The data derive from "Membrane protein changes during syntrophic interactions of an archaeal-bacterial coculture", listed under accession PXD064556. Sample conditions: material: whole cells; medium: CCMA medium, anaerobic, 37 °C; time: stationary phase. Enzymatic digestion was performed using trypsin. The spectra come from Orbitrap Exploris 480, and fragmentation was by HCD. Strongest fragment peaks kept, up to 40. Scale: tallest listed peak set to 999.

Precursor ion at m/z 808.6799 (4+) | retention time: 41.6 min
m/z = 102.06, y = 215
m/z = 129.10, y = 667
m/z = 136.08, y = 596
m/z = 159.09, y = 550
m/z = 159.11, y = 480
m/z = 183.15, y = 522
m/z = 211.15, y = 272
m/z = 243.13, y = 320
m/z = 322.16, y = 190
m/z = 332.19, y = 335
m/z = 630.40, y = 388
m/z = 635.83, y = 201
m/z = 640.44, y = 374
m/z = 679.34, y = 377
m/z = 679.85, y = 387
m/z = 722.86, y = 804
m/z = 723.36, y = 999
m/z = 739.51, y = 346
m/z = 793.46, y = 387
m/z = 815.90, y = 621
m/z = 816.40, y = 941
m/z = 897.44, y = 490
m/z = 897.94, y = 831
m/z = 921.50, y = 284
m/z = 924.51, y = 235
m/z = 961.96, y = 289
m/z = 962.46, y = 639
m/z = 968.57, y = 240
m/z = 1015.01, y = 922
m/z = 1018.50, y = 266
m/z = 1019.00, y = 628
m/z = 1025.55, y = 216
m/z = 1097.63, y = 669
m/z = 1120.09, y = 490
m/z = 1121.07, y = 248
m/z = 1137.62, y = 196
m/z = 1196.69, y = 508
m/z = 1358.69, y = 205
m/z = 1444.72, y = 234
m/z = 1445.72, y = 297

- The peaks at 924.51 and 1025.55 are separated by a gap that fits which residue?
  Difference 101.04, in line with threonine (T) (residue mass 101.05).

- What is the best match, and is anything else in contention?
  - KILTALVNDEVLEYWSSGSTTMYGLKGAGK [99%]

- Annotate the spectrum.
  332.19 y4+, 630.40 y7+, 793.46 y8+, 924.51 y9+, 1025.55 y10+, 635.83 y13++, 679.34 y14++, 1444.72 y15+, 722.86 y15++, 815.90 y16++, 897.44 y17++, 961.96 y18++, 1018.50 y19++, 640.44 b6+, 739.51 b7+, 968.57 b9+, 1097.63 b10+, 1196.69 b11+, 129.10 y1-H2O+, 243.13 internal LE, 102.06 immonium E, 136.08 immonium Y, 159.09 immonium W, 679.85 y14++ iso1, 723.36 y15++ iso1, 816.40 y16++ iso1, 897.94 y17++ iso1, 962.46 y18++ iso1, 1019.00 y19++ iso1, 1445.72 y15+ iso1

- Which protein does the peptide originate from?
  Protein DsvD (dsvD, Q46582, Nitratidesulfovibrio vulgaris), residues 41 to 70.

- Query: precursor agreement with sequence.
  The m/z should be 808.6706 in theory, so the error is +11.5 ppm.

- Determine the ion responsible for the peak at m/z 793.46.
  The annotation at m/z 793.46 is y8+, which stands for the last 8 residues (YGLKGAGK), charge 1+.

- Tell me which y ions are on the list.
  y4, y7, y8, y9, y10, y13, y14, y15, y16, y17, y18 and y19.